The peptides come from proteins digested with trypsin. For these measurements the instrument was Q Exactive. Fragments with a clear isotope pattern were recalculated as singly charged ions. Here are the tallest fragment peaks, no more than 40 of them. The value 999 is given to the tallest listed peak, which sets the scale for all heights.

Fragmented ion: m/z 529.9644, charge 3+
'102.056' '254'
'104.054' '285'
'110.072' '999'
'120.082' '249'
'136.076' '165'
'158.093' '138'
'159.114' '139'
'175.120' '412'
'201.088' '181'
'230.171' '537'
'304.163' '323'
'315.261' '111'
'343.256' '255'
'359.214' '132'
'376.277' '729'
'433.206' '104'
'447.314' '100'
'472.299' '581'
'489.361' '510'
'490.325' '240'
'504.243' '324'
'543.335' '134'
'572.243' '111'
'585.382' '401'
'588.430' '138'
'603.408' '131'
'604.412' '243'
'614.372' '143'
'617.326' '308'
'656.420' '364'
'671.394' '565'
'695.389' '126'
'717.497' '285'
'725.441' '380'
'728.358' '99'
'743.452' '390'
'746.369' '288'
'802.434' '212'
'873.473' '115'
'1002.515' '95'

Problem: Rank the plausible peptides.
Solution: (+229.16)-LELASVELAEER
Estimated confidence: 0.99
Next best: -

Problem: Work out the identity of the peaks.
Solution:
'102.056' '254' imm(E)
'104.054' '285' ?
'110.072' '999' ?
'120.082' '249' ?
'136.076' '165' ?
'158.093' '138' y1-17
'159.114' '139' ?
'175.120' '412' y1
'201.088' '181' ?
'230.171' '537' intact tag
'304.163' '323' y2
'315.261' '111' a1
'343.256' '255' b1
'359.214' '132' ?
'376.277' '729' ?
'433.206' '104' y3
'447.314' '100' ?
'472.299' '581' b2
'489.361' '510' ?
'490.325' '240' ?
'504.243' '324' y4
'543.335' '134' ?
'572.243' '111' ?
'585.382' '401' b3
'588.430' '138' ?
'603.408' '131' ?
'604.412' '243' ?
'614.372' '143' ?
'617.326' '308' y5
'656.420' '364' b4
'671.394' '565' ?
'695.389' '126' ?
'717.497' '285' ?
'725.441' '380' b5-18
'728.358' '99' y6-18
'743.452' '390' b5
'746.369' '288' y6
'802.434' '212' ?
'873.473' '115' ?
'1002.515' '95' ?